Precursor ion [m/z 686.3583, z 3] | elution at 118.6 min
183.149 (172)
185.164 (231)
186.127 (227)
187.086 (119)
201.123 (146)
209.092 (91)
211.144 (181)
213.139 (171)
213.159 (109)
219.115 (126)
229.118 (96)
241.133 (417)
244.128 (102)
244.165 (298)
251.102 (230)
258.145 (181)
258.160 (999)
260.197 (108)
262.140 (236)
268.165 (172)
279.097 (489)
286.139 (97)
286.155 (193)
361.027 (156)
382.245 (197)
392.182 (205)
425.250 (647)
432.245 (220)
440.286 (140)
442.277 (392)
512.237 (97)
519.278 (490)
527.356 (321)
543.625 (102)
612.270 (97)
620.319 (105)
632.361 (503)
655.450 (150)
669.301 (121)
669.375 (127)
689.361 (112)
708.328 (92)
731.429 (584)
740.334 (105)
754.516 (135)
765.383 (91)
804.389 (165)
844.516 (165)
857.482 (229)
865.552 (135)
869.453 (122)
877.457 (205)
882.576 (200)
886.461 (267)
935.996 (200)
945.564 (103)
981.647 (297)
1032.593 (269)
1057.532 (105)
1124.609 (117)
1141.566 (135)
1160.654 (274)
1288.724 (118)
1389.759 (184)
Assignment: WVSTGHTQGASTIVLSGLDK (prob. 99%)
PTMs: none
Formula: C90H145N25O30
Theoretical neutral mass: 2056.0589 Da
Mass error: -2.8 ppm
Share of listed intensity explained: 39%
Backbone bonds with an ion: 13 of 19
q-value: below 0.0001
Source protein: Multidrug resistance protein MdtA-like C-terminal permuted SH3 domain-containing protein (CT2048, Q8KAV3)
Precursor neutral mass: 2056.053 Da
Residues the ladder does not order: S3-H6, G9-A10, G17-L18, D19-K20
Peak assignments:
y2-H2O 244.128
internal LSG 258.145
a2 258.160
y2 262.140
internal GLD 286.139
b2 286.155
y4 432.245
y5 519.278
y6 632.361
y7 731.429
y8 844.516
y18-H2O^2+ 877.457
y18^2+ 886.461
y19^2+ 935.996
y9 945.564
y10 1032.593
y12 1160.654
y13 1288.724
y14 1389.759

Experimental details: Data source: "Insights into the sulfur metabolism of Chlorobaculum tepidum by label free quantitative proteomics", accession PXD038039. Sample: Chlorobaculum tepidum TLS. Recorded for this sample: material: whole cell lysate; time: 40 hours post incubation. Proteins were subjected to digestion with trypsin. MS/MS fragmentation: HCD.